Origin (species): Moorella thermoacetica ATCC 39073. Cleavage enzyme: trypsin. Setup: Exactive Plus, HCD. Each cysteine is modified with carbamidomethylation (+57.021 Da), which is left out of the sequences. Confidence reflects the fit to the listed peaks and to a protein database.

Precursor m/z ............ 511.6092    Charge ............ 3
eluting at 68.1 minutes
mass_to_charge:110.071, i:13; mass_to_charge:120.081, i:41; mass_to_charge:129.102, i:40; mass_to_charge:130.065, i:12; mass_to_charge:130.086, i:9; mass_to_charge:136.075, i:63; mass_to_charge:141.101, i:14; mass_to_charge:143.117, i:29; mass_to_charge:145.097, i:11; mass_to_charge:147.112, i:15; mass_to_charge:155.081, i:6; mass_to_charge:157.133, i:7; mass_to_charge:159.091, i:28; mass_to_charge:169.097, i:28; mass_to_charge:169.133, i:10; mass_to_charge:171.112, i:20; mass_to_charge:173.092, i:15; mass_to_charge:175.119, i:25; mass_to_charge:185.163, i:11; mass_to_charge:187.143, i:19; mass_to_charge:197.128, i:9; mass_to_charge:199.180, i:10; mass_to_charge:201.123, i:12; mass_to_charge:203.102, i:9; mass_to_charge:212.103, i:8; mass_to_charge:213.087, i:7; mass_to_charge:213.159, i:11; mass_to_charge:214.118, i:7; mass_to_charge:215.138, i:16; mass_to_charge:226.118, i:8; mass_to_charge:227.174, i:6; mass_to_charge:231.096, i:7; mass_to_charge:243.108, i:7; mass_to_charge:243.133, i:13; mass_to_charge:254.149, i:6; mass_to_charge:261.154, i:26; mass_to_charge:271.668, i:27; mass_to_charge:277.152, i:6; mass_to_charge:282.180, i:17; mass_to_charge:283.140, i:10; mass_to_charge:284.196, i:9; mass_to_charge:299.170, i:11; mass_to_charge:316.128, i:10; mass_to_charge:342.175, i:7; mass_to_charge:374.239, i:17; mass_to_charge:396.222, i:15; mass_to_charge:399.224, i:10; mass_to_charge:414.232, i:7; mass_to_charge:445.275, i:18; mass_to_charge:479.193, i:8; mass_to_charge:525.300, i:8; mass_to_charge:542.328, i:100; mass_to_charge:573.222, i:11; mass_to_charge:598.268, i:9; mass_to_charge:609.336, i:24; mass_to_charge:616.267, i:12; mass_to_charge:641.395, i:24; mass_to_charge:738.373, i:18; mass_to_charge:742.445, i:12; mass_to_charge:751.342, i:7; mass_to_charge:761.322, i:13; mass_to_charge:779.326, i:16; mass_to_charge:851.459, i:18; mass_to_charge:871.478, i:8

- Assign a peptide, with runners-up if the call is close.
  ATGAWEYIVPALNK (prob. 99%)

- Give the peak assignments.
  542.328	y5
136.075	Y immonium
129.102	y1-H2O
159.091	W immonium
169.097	int PA
271.668	y5++
261.154	y2
641.395	y6
445.275	y4
374.239	y3
282.180	int PAL
779.326	b7
147.112	y1
173.092	b2
396.222	int PALN
141.101	int PA-CO
761.322	b7-H2O
616.267	b6
145.097	a2
185.163	int IV-CO
213.159	int IV
299.170	int ALN
283.140	b4-H2O
316.128	int WE
169.133	int VP-CO
197.128	int VP
130.086	y1-NH3
525.300	y5-NH3
479.193	int WEY
212.103	b3-H2O
751.342	a7
155.081	b2-H2O
277.152	int YI
Probable co-eluting peptide: GILESIFSR/2 at m/z 511.29, with b2 171.112, y1 175.119, b3 284.196, y5 609.336, y6 738.373, y7 851.459